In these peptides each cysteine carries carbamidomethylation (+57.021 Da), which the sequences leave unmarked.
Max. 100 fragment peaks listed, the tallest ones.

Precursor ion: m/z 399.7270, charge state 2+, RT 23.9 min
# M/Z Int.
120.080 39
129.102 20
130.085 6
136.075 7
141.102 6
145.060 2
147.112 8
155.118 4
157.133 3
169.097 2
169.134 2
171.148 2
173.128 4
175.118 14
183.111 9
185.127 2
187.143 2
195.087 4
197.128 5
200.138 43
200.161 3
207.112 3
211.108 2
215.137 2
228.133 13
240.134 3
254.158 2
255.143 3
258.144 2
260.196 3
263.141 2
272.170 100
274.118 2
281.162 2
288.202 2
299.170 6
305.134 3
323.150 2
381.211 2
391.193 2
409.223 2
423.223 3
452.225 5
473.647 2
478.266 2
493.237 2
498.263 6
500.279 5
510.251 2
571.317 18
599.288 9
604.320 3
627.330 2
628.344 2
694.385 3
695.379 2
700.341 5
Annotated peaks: 157.133 = internal LA-CO; 175.118 = y1; 185.127 = internal LA; 200.138 = a2; 211.108 = b2-NH3; 228.133 = b2; 254.158 = y2-H2O; 255.143 = y2-NH3; 272.170 = y2; 281.162 = b3-H2O; 299.170 = b3; 500.279 = y4; 510.251 = b5-NH3; 571.317 = y5
Ranking:
- NLAIDPR (0.65)
Observed mass: 797.439 Da

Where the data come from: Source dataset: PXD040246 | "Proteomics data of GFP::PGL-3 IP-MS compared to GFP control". The sample was taken from Caenorhabditis elegans. Conditions of this sample: material: embryos; treatment: heat stress (26 °C); extract: GFP-Trap immunoprecipitation. Protease for the digest: trypsin. Acquired on Orbitrap Exploris 480 with HCD.